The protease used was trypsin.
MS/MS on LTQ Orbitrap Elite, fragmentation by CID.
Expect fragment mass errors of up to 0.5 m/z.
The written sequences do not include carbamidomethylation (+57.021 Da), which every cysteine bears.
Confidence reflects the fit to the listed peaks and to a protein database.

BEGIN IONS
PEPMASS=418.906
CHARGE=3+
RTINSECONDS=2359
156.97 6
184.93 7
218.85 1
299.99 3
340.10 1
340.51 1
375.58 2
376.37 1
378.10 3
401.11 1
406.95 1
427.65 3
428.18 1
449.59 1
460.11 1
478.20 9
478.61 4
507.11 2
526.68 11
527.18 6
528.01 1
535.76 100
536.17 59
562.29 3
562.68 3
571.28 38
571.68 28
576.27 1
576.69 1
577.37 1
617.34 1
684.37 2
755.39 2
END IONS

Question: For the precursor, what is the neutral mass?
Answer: Neutral mass = 3 × (m/z − 1.00728) = 1253.696 Da.

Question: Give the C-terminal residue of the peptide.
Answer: Residue: lysine (K).

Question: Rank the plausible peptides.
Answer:
  LADTVASHLSIK (0.99)

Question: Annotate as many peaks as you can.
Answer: y10(2+) 535.76 | y11(2+) 571.68 | y10-H2O(2+) 526.68 | y9(2+) 478.20 | b2 184.93 | a2 156.97 | y11-H2O(2+) 562.29 | y8(2+) 427.65 | y7(2+) 378.10 | b3 299.99

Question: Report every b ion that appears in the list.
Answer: b2 and b3.

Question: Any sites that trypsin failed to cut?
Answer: No.

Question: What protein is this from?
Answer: Lon protease (lon, A0A154INL1, Rhizobium leguminosarum), residues 167 to 178 (not unique: other genes encoding it, 1).

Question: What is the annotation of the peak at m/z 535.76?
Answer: mz=535.76; ion=y10(2+); description=the last 10 residues (DTVASHLSIK), charge 2+